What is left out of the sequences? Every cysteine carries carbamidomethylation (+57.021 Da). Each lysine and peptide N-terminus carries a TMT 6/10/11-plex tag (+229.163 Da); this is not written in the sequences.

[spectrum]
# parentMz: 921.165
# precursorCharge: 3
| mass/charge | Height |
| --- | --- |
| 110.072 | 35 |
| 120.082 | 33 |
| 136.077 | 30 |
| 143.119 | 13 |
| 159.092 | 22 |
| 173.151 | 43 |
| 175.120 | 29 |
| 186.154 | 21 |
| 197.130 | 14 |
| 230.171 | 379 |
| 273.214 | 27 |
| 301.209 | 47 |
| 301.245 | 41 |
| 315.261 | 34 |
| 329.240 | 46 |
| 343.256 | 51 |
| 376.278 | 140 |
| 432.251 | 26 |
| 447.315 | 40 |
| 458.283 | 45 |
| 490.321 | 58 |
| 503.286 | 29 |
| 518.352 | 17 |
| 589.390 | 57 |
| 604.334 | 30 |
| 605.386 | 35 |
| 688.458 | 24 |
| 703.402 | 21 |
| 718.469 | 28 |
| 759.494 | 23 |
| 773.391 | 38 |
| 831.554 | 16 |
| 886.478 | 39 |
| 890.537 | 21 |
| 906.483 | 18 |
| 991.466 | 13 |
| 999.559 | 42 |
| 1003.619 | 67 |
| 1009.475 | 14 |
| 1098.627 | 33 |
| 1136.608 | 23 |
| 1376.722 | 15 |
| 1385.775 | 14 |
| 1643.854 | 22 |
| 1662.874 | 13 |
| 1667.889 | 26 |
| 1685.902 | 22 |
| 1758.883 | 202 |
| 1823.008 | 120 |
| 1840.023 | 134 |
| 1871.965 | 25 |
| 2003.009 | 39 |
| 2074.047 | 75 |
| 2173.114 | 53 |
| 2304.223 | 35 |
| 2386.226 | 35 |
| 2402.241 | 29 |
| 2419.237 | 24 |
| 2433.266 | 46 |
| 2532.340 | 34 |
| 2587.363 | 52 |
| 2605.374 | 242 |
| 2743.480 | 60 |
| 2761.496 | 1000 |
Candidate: VEGQ[Deamidated]ELLVMREEDIMAVVNK
ID confidence: 95%
Bonds covered: 15 of 19; From protein: Co-chaperonin GroES (groES, Q0KDR8); Residues: 77-96; Taxon: Cupriavidus necator; Stretches of unproven order: G3-E5, M9-R10
Ions assigned:
y1 376.28
y2 490.32
y3 589.39
y4 688.46
y5 759.49
y6 890.54
y7 1003.62
y10 1376.72
y18 2304.22
y19 2433.27
b1 329.24
b2 458.28
b5 773.39
b6 886.48
b7 999.56
b8 1098.63
b10 1385.78
b12 1643.85
b13 1758.88
b14 1871.97
b15 2003.01
b16 2074.05
b17 2173.11
b19 2386.23
a1 301.25
parent 2761.50
whole tag 230.17

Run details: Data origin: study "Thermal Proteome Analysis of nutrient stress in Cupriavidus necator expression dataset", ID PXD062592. The sample was sourced from Cupriavidus necator H16. Recorded for this sample: strain: H16; material: cells. Digest: trypsin. The data come from Q Exactive. Fragment peaks have been charge-reduced to 1+ wherever their charge could be determined.